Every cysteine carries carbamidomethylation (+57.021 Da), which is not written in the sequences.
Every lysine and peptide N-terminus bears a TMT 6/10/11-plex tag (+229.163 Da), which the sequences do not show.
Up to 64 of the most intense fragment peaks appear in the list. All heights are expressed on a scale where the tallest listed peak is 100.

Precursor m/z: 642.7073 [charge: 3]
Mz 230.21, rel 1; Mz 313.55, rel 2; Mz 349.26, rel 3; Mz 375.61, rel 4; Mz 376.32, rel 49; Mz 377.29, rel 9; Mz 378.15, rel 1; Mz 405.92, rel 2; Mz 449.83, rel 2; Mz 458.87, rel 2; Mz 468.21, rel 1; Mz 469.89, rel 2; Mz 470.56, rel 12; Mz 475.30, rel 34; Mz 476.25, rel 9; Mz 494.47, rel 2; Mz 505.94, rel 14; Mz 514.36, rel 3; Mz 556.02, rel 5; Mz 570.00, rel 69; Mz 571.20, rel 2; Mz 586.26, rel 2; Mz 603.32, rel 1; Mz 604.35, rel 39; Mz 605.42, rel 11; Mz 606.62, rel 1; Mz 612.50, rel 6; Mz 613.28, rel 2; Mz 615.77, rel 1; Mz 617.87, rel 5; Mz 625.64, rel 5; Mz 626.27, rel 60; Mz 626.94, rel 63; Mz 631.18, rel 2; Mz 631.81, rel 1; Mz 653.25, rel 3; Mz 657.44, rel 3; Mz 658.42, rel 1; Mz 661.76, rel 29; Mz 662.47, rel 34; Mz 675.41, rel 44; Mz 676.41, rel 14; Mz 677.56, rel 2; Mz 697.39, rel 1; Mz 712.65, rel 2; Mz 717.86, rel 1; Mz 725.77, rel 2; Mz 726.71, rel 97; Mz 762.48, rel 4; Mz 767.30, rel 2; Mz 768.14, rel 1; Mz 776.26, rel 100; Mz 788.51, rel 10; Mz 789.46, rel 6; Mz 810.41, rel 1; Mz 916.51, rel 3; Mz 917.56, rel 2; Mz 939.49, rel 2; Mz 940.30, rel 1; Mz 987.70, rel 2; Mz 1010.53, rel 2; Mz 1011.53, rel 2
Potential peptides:
1) THTGALEAQLAEVK (99%)
Modified residues: only the fixed ones
Formula: C79[13C]8H146N20[15N]2O26
Calculated monoisotopic mass: 1925.0988 Da
Explained intensity: 78%
Bond coverage: 10 of 13
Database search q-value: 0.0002
Species: Paratrimastix pyriformis
Stretches of unproven order: T1-G4
Peak annotations:
ion	m/z
y1	376.32
y2	475.30
y3	604.35
y4	675.41
y5	788.51
y6	916.51
b4	626.27
b5 2+	349.26
b6 2+	405.92
b7	939.49
b7 2+	470.56
b8	1010.53
b8 2+	505.94
b9 2+	570.00
b11 2+	661.76
b12 2+	726.71
b13 2+	776.26
y4-H2O	657.44
y1 isotope	377.29
y2 isotope	476.25
y3 isotope	605.42
y4-H2O isotope	658.42
y4 isotope	676.41
b7 isotope	940.30
b8 isotope	1011.53

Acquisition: The sample was obtained from Paratrimastix pyriformis. Sample conditions: material: cells; tmt channels: differential centrifugation subcellular fractions (LOPIT). Proteins were proteolysed with trypsin. Note that the data were acquired on Orbitrap Fusion with CID fragmentation. Expect fragment mass errors of up to 0.5 m/z.